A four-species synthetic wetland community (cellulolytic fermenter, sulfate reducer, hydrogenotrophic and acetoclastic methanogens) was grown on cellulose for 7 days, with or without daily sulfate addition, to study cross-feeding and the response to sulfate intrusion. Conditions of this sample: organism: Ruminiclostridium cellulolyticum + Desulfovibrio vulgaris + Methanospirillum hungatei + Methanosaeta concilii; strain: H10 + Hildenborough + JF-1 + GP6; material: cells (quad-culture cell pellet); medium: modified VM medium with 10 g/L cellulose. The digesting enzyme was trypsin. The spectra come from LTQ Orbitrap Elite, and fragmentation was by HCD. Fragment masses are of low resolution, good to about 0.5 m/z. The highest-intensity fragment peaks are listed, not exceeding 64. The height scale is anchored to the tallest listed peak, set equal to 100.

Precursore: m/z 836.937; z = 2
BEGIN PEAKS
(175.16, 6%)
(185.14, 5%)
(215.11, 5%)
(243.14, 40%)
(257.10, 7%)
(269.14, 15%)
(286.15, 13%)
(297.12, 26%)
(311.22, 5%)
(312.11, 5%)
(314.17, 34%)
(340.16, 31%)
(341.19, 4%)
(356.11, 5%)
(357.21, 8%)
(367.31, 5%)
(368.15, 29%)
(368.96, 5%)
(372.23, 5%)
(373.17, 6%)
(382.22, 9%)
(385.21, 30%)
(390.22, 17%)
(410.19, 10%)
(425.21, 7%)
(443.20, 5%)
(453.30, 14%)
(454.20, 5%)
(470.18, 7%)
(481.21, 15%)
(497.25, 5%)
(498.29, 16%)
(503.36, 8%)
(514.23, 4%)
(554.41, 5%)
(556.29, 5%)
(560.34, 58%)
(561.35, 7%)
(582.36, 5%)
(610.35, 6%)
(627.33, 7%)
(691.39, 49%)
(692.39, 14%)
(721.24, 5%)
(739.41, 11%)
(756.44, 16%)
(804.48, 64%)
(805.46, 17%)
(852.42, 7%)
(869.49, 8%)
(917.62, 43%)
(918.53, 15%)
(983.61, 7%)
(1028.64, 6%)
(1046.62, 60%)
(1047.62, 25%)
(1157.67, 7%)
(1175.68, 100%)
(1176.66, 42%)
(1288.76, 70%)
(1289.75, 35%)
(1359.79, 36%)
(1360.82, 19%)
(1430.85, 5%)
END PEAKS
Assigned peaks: y(10) 1175.68 | y(11) 1288.76 | y(7) 804.48 | y(9) 1046.62 | y(5) 560.34 | y(6) 691.39 | y(8) 917.62 | y(10) isotope 1176.66 | b(3) 243.14 | y(12) 1359.79 | y(11) isotope 1289.75 | b(4) 314.17 | b(5) 385.21 | b(5)-NH3 368.15 | b(4)-NH3 297.12 | y(9) isotope 1047.62 | y(12) isotope 1360.82 | y(3) 390.22 | y(7) isotope 805.46 | b(6) 498.29 | b(8) 756.44 | y(8) isotope 918.53 | b(6)-NH3 481.21 | y(6) isotope 692.39 | a(4) 286.15 | b(8)-NH3 739.41 | b(9) 869.49 | y(4) 503.36 | a(5) 357.21 | b(9)-NH3 852.42 | b(7) 627.33 | y(5) isotope 561.35 | y(10)-H2O 1157.67 | b(7)-NH3 610.35 | y(3)-NH3 373.17 | y(9)-H2O 1028.64 | y(1) 175.16 | b(5)-NH3 isotope 368.96 | y(13) 1430.85 | b(5)-H2O 367.31 | a(3) 215.11 | y(3)-H2O 372.23
Proposed peptide: AGNAALEEIIMGINTR
Reliability: 0.99
Explained intensity: 86%
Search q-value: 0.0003
Protein match: 2-isopropylmalate synthase (leuA, B8I1T7)